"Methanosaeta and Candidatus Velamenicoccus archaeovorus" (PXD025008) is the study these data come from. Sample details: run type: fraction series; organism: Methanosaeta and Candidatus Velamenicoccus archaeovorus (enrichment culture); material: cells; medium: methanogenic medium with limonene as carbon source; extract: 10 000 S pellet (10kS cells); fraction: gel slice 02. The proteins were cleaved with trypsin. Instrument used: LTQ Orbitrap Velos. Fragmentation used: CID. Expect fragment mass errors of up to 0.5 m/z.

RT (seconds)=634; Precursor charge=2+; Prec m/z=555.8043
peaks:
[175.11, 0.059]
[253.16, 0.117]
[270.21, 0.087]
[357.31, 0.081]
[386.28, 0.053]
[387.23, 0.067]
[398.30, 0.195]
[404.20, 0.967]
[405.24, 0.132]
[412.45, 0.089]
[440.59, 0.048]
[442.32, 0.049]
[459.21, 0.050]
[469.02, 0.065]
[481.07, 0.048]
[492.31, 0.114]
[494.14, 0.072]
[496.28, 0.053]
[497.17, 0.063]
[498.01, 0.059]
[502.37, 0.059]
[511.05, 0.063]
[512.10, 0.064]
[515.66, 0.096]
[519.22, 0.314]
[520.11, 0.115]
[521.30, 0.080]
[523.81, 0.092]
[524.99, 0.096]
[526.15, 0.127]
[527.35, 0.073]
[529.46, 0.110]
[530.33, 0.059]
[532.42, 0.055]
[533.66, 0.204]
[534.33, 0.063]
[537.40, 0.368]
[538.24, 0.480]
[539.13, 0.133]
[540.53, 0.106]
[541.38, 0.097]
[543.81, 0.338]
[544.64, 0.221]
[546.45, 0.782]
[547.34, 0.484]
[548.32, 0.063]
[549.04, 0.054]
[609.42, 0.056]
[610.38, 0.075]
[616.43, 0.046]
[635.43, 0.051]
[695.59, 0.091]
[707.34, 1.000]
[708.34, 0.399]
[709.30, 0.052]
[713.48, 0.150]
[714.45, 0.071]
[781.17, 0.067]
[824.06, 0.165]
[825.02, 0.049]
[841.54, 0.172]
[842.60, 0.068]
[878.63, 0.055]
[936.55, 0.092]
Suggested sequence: LRQPPN(deam)GTAR [near certain, 99%]
Molecular formula: C46H79N17O15
Matched intensity: 50%
Observed mass: 1109.594 Da
Residues whose order the peaks leave open: L1-R2, G7-A9
Matched peaks: b6 = 707.34 | y4 = 404.20 | prec-H2O++ = 546.45 | b6 iso1 = 708.34 | y5 = 519.22 | b3 = 398.30 | y8 = 841.54 | y7 = 713.48 | y4 iso1 = 405.24 | b2-NH3 = 253.16 | y5 iso1 = 520.11 | b9 = 936.55 | b2 = 270.21 | y7++ = 357.31 | y7 iso1 = 714.45 | y8 iso1 = 842.60 | y4-NH3 = 387.23 | y1 = 175.11 | y4-H2O = 386.28 | y6 = 616.43